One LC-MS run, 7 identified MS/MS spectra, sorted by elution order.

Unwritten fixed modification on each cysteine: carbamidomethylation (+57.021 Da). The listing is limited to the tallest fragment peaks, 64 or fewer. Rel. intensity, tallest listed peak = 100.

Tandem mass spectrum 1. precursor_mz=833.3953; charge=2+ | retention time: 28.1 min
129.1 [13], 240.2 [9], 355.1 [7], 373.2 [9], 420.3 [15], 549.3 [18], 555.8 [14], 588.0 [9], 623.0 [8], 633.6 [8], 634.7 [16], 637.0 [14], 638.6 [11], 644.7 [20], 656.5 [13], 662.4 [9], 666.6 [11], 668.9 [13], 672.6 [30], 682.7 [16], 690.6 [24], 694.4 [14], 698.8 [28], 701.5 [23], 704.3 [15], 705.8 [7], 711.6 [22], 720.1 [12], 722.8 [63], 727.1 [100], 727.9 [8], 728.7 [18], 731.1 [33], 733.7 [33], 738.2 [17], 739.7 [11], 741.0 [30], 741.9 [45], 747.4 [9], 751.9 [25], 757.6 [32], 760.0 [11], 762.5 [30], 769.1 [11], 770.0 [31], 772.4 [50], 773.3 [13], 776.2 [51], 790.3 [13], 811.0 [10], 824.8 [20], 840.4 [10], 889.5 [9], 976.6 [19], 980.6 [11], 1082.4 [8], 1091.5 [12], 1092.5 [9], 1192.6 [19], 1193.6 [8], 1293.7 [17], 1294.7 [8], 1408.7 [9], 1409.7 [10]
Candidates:
* EKDTTDSVQIESEGK: 99%
Interpreted peaks:
129.1 [13] y1-H2O, 240.2 [9] b2-H2O, 355.1 [7] b3-H2O, 373.2 [9] b3, 420.3 [15] y4, 549.3 [18] y5, 555.8 [14] unknown, 588.0 [9] y11-H2O(2+), 623.0 [8] unknown, 633.6 [8] unknown, 634.7 [16] unknown, 637.0 [14] unknown, 638.6 [11] unknown, 644.7 [20] unknown, 656.5 [13] unknown, 662.4 [9] y6, 666.6 [11] unknown, 668.9 [13] unknown, 672.6 [30] unknown, 682.7 [16] unknown, 690.6 [24] unknown, 694.4 [14] unknown, 698.8 [28] unknown, 701.5 [23] unknown, 704.3 [15] unknown, 705.8 [7] unknown, 711.6 [22] unknown, 720.1 [12] unknown, 722.8 [63] unknown, 727.1 [100] unknown, 727.9 [8] unknown, 728.7 [18] unknown, 731.1 [33] unknown, 733.7 [33] unknown, 738.2 [17] unknown, 739.7 [11] unknown, 741.0 [30] unknown, 741.9 [45] unknown, 747.4 [9] unknown, 751.9 [25] unknown, 757.6 [32] unknown, 760.0 [11] unknown, 762.5 [30] unknown, 769.1 [11] y14(2+), 770.0 [31] unknown, 772.4 [50] unknown, 773.3 [13] unknown, 776.2 [51] unknown, 790.3 [13] y7, 811.0 [10] unknown, 824.8 [20] parent-H2O(2+), 840.4 [10] unknown, 889.5 [9] y8, 976.6 [19] y9, 980.6 [11] unknown, 1082.4 [8] unknown, 1091.5 [12] y10, 1092.5 [9] y10+i, 1192.6 [19] y11, 1193.6 [8] y11+i, 1293.7 [17] y12, 1294.7 [8] y12+i, 1408.7 [9] y13, 1409.7 [10] y13+i

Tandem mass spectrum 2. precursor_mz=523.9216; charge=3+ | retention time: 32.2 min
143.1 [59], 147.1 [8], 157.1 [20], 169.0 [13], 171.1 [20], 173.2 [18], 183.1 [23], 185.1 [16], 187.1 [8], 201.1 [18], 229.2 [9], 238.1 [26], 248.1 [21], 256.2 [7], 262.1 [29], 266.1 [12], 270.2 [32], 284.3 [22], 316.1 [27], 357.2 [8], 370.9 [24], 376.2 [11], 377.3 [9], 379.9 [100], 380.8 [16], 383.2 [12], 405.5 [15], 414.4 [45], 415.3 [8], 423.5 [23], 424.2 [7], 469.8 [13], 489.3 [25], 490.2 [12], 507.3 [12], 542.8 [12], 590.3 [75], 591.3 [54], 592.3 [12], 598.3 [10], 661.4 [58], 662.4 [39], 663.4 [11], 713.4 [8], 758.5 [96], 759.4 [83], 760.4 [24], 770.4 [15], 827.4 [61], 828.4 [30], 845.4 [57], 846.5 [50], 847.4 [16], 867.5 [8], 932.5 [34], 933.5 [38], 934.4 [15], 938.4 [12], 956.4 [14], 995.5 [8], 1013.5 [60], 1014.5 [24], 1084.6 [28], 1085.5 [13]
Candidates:
* GLSDLAGEGGDNTVHK: 99%
Interpreted peaks:
143.1 [59] a2, 147.1 [8] y1, 157.1 [20] unknown, 169.0 [13] unknown, 171.1 [20] b2, 173.2 [18] unknown, 183.1 [23] unknown, 185.1 [16] unknown, 187.1 [8] b4(2+), 201.1 [18] unknown, 229.2 [9] unknown, 238.1 [26] unknown, 248.1 [21] unknown, 256.2 [7] unknown, 262.1 [29] unknown, 266.1 [12] y2-H2O, 270.2 [32] unknown, 284.3 [22] y2, 316.1 [27] unknown, 357.2 [8] y6(2+), 370.9 [24] unknown, 376.2 [11] unknown, 377.3 [9] unknown, 379.9 [100] unknown, 380.8 [16] unknown, 383.2 [12] y3, 405.5 [15] unknown, 414.4 [45] y8(2+), 415.3 [8] unknown, 423.5 [23] unknown, 424.2 [7] unknown, 469.8 [13] unknown, 489.3 [25] unknown, 490.2 [12] unknown, 507.3 [12] y10(2+), 542.8 [12] y11(2+), 590.3 [75] unknown, 591.3 [54] unknown, 592.3 [12] unknown, 598.3 [10] y5, 661.4 [58] unknown, 662.4 [39] unknown, 663.4 [11] unknown, 713.4 [8] y6, 758.5 [96] unknown, 759.4 [83] unknown, 760.4 [24] unknown, 770.4 [15] y7, 827.4 [61] y8, 828.4 [30] y8+i, 845.4 [57] unknown, 846.5 [50] unknown, 847.4 [16] unknown, 867.5 [8] unknown, 932.5 [34] unknown, 933.5 [38] unknown, 934.4 [15] unknown, 938.4 [12] unknown, 956.4 [14] y9, 995.5 [8] y10-H2O, 1013.5 [60] y10, 1014.5 [24] y10+i, 1084.6 [28] y11, 1085.5 [13] y11+i

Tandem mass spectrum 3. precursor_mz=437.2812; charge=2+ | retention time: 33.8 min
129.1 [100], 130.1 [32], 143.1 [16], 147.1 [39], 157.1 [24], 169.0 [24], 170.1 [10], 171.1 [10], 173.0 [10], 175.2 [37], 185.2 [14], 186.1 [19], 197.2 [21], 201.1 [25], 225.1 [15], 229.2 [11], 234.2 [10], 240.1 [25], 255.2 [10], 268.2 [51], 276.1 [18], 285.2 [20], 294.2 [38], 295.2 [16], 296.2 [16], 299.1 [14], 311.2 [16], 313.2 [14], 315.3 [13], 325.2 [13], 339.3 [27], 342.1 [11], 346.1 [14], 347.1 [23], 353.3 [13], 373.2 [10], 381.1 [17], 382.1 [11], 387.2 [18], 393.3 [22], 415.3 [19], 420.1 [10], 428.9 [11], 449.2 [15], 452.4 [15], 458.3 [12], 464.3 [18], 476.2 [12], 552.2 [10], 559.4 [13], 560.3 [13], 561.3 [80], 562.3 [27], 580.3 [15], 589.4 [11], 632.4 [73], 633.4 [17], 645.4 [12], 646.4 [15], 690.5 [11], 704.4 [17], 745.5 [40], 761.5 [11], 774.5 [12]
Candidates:
* KLAPAVFK: 99%
Interpreted peaks:
129.1 [100] y1-H2O, 130.1 [32] unknown, 143.1 [16] unknown, 147.1 [39] y1, 157.1 [24] unknown, 169.0 [24] unknown, 170.1 [10] unknown, 171.1 [10] unknown, 173.0 [10] unknown, 175.2 [37] unknown, 185.2 [14] unknown, 186.1 [19] unknown, 197.2 [21] unknown, 201.1 [25] unknown, 225.1 [15] b2-NH3, 229.2 [11] unknown, 234.2 [10] unknown, 240.1 [25] unknown, 255.2 [10] unknown, 268.2 [51] unknown, 276.1 [18] unknown, 285.2 [20] a3, 294.2 [38] y2, 295.2 [16] unknown, 296.2 [16] unknown, 299.1 [14] unknown, 311.2 [16] unknown, 313.2 [14] b3, 315.3 [13] unknown, 325.2 [13] unknown, 339.3 [27] unknown, 342.1 [11] unknown, 346.1 [14] unknown, 347.1 [23] unknown, 353.3 [13] unknown, 373.2 [10] unknown, 381.1 [17] unknown, 382.1 [11] unknown, 387.2 [18] unknown, 393.3 [22] y3, 415.3 [19] unknown, 420.1 [10] unknown, 428.9 [11] unknown, 449.2 [15] unknown, 452.4 [15] unknown, 458.3 [12] unknown, 464.3 [18] y4, 476.2 [12] unknown, 552.2 [10] unknown, 559.4 [13] unknown, 560.3 [13] unknown, 561.3 [80] y5, 562.3 [27] y5+i, 580.3 [15] unknown, 589.4 [11] unknown, 632.4 [73] y6, 633.4 [17] y6+i, 645.4 [12] unknown, 646.4 [15] unknown, 690.5 [11] unknown, 704.4 [17] unknown, 745.5 [40] y7, 761.5 [11] unknown, 774.5 [12] unknown

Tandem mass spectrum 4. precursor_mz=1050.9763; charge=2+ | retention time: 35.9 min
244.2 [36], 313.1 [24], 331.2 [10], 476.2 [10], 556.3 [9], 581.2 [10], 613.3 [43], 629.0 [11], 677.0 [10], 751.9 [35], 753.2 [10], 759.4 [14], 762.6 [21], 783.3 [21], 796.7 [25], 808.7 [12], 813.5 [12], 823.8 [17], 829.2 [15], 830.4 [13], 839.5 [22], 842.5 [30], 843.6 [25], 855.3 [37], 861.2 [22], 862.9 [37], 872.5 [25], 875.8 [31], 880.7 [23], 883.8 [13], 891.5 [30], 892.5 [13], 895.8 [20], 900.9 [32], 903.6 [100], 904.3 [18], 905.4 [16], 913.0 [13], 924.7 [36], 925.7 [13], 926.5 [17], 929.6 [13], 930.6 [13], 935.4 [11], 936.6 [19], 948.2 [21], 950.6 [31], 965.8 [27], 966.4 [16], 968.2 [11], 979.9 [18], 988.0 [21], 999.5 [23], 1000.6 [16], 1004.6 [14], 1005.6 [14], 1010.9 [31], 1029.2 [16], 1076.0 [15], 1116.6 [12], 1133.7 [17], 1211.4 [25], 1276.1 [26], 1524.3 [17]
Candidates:
* NESYSEEEELGTTTTSVPK: 90%
Interpreted peaks:
244.2 [36] y2 or b2, 313.1 [24] b3-H2O, 331.2 [10] b3, 476.2 [10] b4-H2O, 556.3 [9] unknown, 581.2 [10] b5, 613.3 [43] unknown, 629.0 [11] unknown, 677.0 [10] unknown, 751.9 [35] unknown, 753.2 [10] unknown, 759.4 [14] unknown, 762.6 [21] unknown, 783.3 [21] unknown, 796.7 [25] unknown, 808.7 [12] unknown, 813.5 [12] unknown, 823.8 [17] unknown, 829.2 [15] unknown, 830.4 [13] unknown, 839.5 [22] b7, 842.5 [30] unknown, 843.6 [25] unknown, 855.3 [37] unknown, 861.2 [22] unknown, 862.9 [37] unknown, 872.5 [25] unknown, 875.8 [31] unknown, 880.7 [23] unknown, 883.8 [13] unknown, 891.5 [30] y9, 892.5 [13] y9+i, 895.8 [20] unknown, 900.9 [32] unknown, 903.6 [100] unknown, 904.3 [18] unknown, 905.4 [16] unknown, 913.0 [13] unknown, 924.7 [36] unknown, 925.7 [13] unknown, 926.5 [17] unknown, 929.6 [13] y17(2+), 930.6 [13] unknown, 935.4 [11] unknown, 936.6 [19] unknown, 948.2 [21] unknown, 950.6 [31] b8-H2O, 965.8 [27] unknown, 966.4 [16] unknown, 968.2 [11] b8, 979.9 [18] unknown, 988.0 [21] unknown, 999.5 [23] unknown, 1000.6 [16] unknown, 1004.6 [14] y10, 1005.6 [14] unknown, 1010.9 [31] unknown, 1029.2 [16] unknown, 1076.0 [15] unknown, 1116.6 [12] y11-NH3, 1133.7 [17] y11, 1211.4 [25] unknown, 1276.1 [26] unknown, 1524.3 [17] unknown

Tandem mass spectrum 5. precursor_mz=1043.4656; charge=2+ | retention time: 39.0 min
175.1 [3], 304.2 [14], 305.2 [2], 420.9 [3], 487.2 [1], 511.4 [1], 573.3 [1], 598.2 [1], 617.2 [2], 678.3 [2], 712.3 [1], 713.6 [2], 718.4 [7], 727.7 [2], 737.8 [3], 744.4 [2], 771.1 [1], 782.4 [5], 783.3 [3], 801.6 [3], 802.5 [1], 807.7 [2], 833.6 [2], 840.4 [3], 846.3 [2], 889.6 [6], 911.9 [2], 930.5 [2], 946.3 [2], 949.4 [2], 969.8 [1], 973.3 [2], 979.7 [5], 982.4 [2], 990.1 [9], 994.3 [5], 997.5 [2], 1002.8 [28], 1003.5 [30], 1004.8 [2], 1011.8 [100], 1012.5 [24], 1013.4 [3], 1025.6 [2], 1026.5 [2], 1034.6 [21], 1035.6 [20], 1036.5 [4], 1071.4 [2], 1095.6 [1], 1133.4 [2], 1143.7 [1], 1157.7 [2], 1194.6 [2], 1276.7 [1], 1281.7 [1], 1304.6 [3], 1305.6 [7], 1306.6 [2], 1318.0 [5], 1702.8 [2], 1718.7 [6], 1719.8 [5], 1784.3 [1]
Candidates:
* QYETMAVLRPDM[+15.9949]SEDER: 90%
Interpreted peaks:
175.1 [3] y1, 304.2 [14] y2, 305.2 [2] unknown, 420.9 [3] unknown, 487.2 [1] unknown, 511.4 [1] unknown, 573.3 [1] unknown, 598.2 [1] unknown, 617.2 [2] unknown, 678.3 [2] unknown, 712.3 [1] unknown, 713.6 [2] unknown, 718.4 [7] unknown, 727.7 [2] unknown, 737.8 [3] unknown, 744.4 [2] unknown, 771.1 [1] unknown, 782.4 [5] y6, 783.3 [3] y6+i, 801.6 [3] unknown, 802.5 [1] unknown, 807.7 [2] unknown, 833.6 [2] unknown, 840.4 [3] unknown, 846.3 [2] unknown, 889.6 [6] unknown, 911.9 [2] unknown, 930.5 [2] unknown, 946.3 [2] unknown, 949.4 [2] unknown, 969.8 [1] unknown, 973.3 [2] unknown, 979.7 [5] y16(2+), 982.4 [2] unknown, 990.1 [9] unknown, 994.3 [5] y8, 997.5 [2] unknown, 1002.8 [28] unknown, 1003.5 [30] unknown, 1004.8 [2] unknown, 1011.8 [100] unknown, 1012.5 [24] unknown, 1013.4 [3] unknown, 1025.6 [2] unknown, 1026.5 [2] unknown, 1034.6 [21] parent-H2O(2+), 1035.6 [20] unknown, 1036.5 [4] unknown, 1071.4 [2] unknown, 1095.6 [1] unknown, 1133.4 [2] unknown, 1143.7 [1] unknown, 1157.7 [2] unknown, 1194.6 [2] unknown, 1276.7 [1] unknown, 1281.7 [1] unknown, 1304.6 [3] b11, 1305.6 [7] unknown, 1306.6 [2] unknown, 1318.0 [5] unknown, 1702.8 [2] unknown, 1718.7 [6] unknown, 1719.8 [5] unknown, 1784.3 [1] unknown

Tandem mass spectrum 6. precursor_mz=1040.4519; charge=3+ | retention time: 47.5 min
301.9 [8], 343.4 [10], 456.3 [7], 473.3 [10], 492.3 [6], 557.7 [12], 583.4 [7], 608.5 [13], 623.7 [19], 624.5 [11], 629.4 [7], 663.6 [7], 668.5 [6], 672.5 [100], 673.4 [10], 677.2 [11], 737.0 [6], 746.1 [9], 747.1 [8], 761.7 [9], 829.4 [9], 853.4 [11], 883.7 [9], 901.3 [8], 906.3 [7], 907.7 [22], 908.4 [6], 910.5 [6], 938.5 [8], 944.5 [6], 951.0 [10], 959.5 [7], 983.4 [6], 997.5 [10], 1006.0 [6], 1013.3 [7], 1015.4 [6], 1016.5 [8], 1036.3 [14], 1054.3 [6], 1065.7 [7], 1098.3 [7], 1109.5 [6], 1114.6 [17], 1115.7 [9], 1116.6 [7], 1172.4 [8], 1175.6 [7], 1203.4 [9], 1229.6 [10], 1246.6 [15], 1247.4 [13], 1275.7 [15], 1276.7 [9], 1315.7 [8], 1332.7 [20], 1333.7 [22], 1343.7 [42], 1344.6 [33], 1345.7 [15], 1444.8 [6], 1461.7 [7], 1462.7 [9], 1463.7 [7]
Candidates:
* LGLSIDDDDAVEADAEM[+15.9949]PPLEDDADAEGSK: 90%
Interpreted peaks:
301.9 [8] unknown, 343.4 [10] unknown, 456.3 [7] a5, 473.3 [10] y5-H2O, 492.3 [6] unknown, 557.7 [12] unknown, 583.4 [7] unknown, 608.5 [13] unknown, 623.7 [19] y12(2+), 624.5 [11] unknown, 629.4 [7] unknown, 663.6 [7] unknown, 668.5 [6] unknown, 672.5 [100] y13(2+), 673.4 [10] unknown, 677.2 [11] y7, 737.0 [6] unknown, 746.1 [9] y14(2+), 747.1 [8] unknown, 761.7 [9] unknown, 829.4 [9] b8, 853.4 [11] unknown, 883.7 [9] unknown, 901.3 [8] unknown, 906.3 [7] unknown, 907.7 [22] unknown, 908.4 [6] unknown, 910.5 [6] unknown, 938.5 [8] unknown, 944.5 [6] b9, 951.0 [10] unknown, 959.5 [7] unknown, 983.4 [6] unknown, 997.5 [10] b10-H2O, 1006.0 [6] unknown, 1013.3 [7] unknown, 1015.4 [6] b10, 1016.5 [8] unknown, 1036.3 [14] y10, 1054.3 [6] unknown, 1065.7 [7] unknown, 1098.3 [7] unknown, 1109.5 [6] unknown, 1114.6 [17] b11, 1115.7 [9] b11+i, 1116.6 [7] unknown, 1172.4 [8] unknown, 1175.6 [7] unknown, 1203.4 [9] y23(2+), 1229.6 [10] y12-NH3, 1246.6 [15] y12, 1247.4 [13] y12+i, 1275.7 [15] unknown, 1276.7 [9] unknown, 1315.7 [8] unknown, 1332.7 [20] unknown, 1333.7 [22] unknown, 1343.7 [42] y13, 1344.6 [33] y13+i, 1345.7 [15] unknown, 1444.8 [6] unknown, 1461.7 [7] unknown, 1462.7 [9] unknown, 1463.7 [7] unknown

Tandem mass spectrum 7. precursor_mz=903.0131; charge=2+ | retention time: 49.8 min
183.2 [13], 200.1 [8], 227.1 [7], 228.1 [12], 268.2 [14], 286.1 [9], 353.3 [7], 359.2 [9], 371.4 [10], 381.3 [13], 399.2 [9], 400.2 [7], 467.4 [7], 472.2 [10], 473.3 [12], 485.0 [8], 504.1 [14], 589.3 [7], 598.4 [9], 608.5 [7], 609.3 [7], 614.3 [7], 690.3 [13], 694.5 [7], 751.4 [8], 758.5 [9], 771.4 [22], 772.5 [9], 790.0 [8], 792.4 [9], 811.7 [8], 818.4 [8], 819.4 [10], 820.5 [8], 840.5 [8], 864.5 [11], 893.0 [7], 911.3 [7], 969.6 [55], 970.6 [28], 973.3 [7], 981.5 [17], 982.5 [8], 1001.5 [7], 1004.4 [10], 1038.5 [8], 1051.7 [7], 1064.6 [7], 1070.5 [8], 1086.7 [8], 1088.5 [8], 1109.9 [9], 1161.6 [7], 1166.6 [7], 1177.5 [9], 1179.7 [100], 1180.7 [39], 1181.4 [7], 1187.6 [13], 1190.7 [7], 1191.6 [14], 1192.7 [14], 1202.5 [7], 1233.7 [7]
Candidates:
* NIPTSIPIPTPAVTGQAK: 90%
Interpreted peaks:
183.2 [13] unknown, 200.1 [8] unknown, 227.1 [7] unknown, 228.1 [12] b2, 268.2 [14] unknown, 286.1 [9] unknown, 353.3 [7] unknown, 359.2 [9] unknown, 371.4 [10] unknown, 381.3 [13] unknown, 399.2 [9] unknown, 400.2 [7] unknown, 467.4 [7] unknown, 472.2 [10] unknown, 473.3 [12] unknown, 485.0 [8] unknown, 504.1 [14] unknown, 589.3 [7] unknown, 598.4 [9] a6, 608.5 [7] unknown, 609.3 [7] b6-NH3, 614.3 [7] unknown, 690.3 [13] y14(2+), 694.5 [7] unknown, 751.4 [8] unknown, 758.5 [9] unknown, 771.4 [22] y8, 772.5 [9] y8+i, 790.0 [8] unknown, 792.4 [9] unknown, 811.7 [8] unknown, 818.4 [8] b8-H2O, 819.4 [10] b8-NH3, 820.5 [8] unknown, 840.5 [8] unknown, 864.5 [11] unknown, 893.0 [7] unknown, 911.3 [7] unknown, 969.6 [55] y10, 970.6 [28] y10+i, 973.3 [7] unknown, 981.5 [17] unknown, 982.5 [8] unknown, 1001.5 [7] unknown, 1004.4 [10] unknown, 1038.5 [8] unknown, 1051.7 [7] unknown, 1064.6 [7] y11-H2O, 1070.5 [8] unknown, 1086.7 [8] unknown, 1088.5 [8] unknown, 1109.9 [9] unknown, 1161.6 [7] y12-H2O, 1166.6 [7] unknown, 1177.5 [9] unknown, 1179.7 [100] y12, 1180.7 [39] y12+i, 1181.4 [7] unknown, 1187.6 [13] unknown, 1190.7 [7] unknown, 1191.6 [14] unknown, 1192.7 [14] unknown, 1202.5 [7] unknown, 1233.7 [7] unknown

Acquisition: Organism of origin: Arabidopsis thaliana. Sample conditions: treatment: CLE45 peptide; material: roots; dose: 20 nM; time: 3 h treatment; extract: anti-GFP immunoprecipitate, gel lane 15-250 kDa. The enzyme used for digestion was trypsin. Data acquired on Orbitrap Fusion. Fragment m/z values are accurate only to about 0.5.